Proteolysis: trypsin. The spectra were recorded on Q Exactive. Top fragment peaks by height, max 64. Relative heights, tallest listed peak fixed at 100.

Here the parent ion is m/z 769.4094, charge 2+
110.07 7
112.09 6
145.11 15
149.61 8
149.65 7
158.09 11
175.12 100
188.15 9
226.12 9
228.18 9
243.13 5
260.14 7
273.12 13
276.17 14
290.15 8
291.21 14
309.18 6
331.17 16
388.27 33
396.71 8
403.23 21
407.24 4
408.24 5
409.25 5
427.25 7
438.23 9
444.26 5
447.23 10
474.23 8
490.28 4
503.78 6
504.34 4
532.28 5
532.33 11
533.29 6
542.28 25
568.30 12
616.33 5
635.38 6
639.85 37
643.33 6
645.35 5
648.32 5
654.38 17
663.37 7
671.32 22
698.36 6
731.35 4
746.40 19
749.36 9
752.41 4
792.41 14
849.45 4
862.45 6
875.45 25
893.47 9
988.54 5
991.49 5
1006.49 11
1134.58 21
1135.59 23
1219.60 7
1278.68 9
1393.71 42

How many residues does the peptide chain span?
Residue count: 10.

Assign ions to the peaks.
175.12 (y1 +R); 290.15 (y2 +D); 403.23 (y3 +I); 532.28 (y4 +E); 645.35 (y5 +L); 746.40 (y6 +T); 875.45 (y7 +E); 438.23 (y7++); 1006.49 (y8 +M); 1278.68 (y9 +K(+144.10)); 639.85 (y9++); 260.14 (b1 +(+144.10)-D); 532.33 (b2 +K(+144.10)); 663.37 (b3 +M); 792.41 (b4 +E); 893.47 (b5 +T); 447.23 (b5++); 503.78 (b6++ +L); 1135.59 (b7 +E); 568.30 (b7++); 158.09 (y1-NH3); 273.12 (y2-NH3); 988.54 (b6-H2O); 616.33 (b8-NH3++); 504.34 (a2); 635.38 (a3); 243.13 (internal LE); 533.29 (internal K(+144.10)ME); 112.09 (Imm-R-NH3); 145.11 (tag ion)

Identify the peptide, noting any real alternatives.
(+144.10)-DK(+144.10)METLEIDR 99%

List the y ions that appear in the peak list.
y1, y2, y3, y4, y5, y6, y7, y8 and y9.